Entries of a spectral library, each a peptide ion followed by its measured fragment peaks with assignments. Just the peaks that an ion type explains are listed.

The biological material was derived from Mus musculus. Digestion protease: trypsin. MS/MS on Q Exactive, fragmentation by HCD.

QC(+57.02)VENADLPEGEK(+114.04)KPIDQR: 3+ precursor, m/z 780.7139
175.119,3.5 = y1
186.087,3.4 = int(NA)
229.118,3.4 = int(VE)
271.086,5.8 = b2-18
272.069,37.4 = b2-17
286.151,3.1 = y2-17
289.097,20.3 = b2
301.114,3.6 = int(NAD)
303.177,100.0 = y2
370.154,4.4 = b3-18
371.138,30.5 = b3-17
371.243,2.9 = int(K(+114.04)K)
388.163,4.9 = b3
413.170,2.9 = int(PEGE)
418.205,4.7 = y3
429.208,3.0 = int(GEK(+114.04))
499.196,4.5 = b4-18
499.794,5.4 = y7(2+)
500.181,4.6 = b4-17
592.825,12.3 = y9(2+)
628.341,48.2 = y5
655.306,4.9 = int(PEGEK(+114.04))
685.262,10.3 = b6-17
705.869,70.6 = y11(2+)
756.436,10.5 = y6
762.413,30.9 = y12(2+)
774.709,43.1 = precursor-18(3+)
799.301,12.8 = b7-18
819.928,13.5 = y13(2+)
855.439,11.8 = y14(2+)
855.949,17.5 = y14(2+) 13C
903.959,4.8 = y15-17(2+)
912.450,17.1 = y15(2+)
967.981,4.5 = y16-18(2+)
968.473,6.1 = y16-17(2+)
976.983,27.4 = y16(2+)
998.568,10.2 = y7
1010.468,4.0 = b17-18(2+)
1026.524,17.5 = y17(2+)
1410.742,28.7 = y11
Probability correct: 95%

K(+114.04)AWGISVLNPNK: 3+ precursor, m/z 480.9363
129.102,37.4 = y1-18
130.086,11.6 = y1-17
147.113,19.0 = y1
159.092,22.3 = W immonium
159.113,44.2 = int(SV-28)
187.107,16.9 = int(SV)
212.103,20.7 = int(NP)
228.134,13.3 = int(LN)
261.156,14.8 = y2
314.181,8.1 = b2
340.197,7.0 = y3-18
341.181,17.9 = y3-17
358.208,100.0 = y3
455.225,12.2 = y4-17
472.247,34.5 = y4
500.260,15.0 = b3
539.269,5.9 = b4-18
557.282,49.2 = b4
585.335,73.8 = y5
642.372,7.7 = a5
670.368,26.2 = b5
684.403,19.2 = y6
739.387,17.5 = b6-18
757.399,18.3 = b6
771.435,38.8 = y7
856.470,12.7 = b7
Probability correct: 99%